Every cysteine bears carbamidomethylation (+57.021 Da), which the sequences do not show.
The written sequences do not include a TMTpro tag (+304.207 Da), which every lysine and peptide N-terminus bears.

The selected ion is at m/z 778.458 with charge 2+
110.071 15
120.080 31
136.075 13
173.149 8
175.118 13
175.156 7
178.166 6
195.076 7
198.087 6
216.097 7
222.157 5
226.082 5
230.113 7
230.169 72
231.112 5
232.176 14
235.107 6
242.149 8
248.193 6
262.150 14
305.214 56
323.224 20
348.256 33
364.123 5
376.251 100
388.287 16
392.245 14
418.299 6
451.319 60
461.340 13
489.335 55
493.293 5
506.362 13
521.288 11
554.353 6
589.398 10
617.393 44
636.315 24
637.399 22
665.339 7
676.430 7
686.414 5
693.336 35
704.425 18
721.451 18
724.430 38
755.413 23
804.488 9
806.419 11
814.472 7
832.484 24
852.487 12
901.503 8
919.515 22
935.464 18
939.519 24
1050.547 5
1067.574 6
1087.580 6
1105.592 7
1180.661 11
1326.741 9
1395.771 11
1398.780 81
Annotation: 198.087 [int. QS-H2O]; 216.097 [int. QS]; 242.149 [int. LQ]; 305.214 [tag ion]; 348.256 [a1]; 376.251 [b1]; 451.319 [y1]; 461.340 [a2]; 489.335 [b2]; 589.398 [a3]; 617.393 [b3]; 637.399 [y2]; 676.430 [a4]; 686.414 [b4-H2O]; 704.425 [b4]; 724.430 [y3]; 804.488 [a5]; 814.472 [b5-H2O]; 832.484 [b5]; 852.487 [y4]; 901.503 [b6-H2O]; 919.515 [b6]; 939.519 [y5]; 1050.547 [y6-NH3]; 1067.574 [y6]; 1087.580 [b7-H2O]; 1105.592 [b7]; 1180.661 [y7]
Peptide call: ALQSQSWK (confidence 99%)
Mods: only the fixed ones
Formula: C58[13C]14H116N14[15N]4O19
Theoretical neutral mass: 1554.9015 Da
Explained intensity: 52%
Protein match: Proteasome adapter and scaffold protein ECM29 (Ecpas, Q6PDI5)
Location: 1530-1537
Precursor neutral mass: 1554.901 Da
Order taken from the database: none

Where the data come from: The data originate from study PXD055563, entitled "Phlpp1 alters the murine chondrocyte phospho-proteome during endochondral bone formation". Sample source (organism): Mus musculus. The sample: material: chondrocytes; extract: total protein (unenriched); fraction: 03. Protein digestion was performed with trypsin. Data were collected on Orbitrap Fusion Lumos.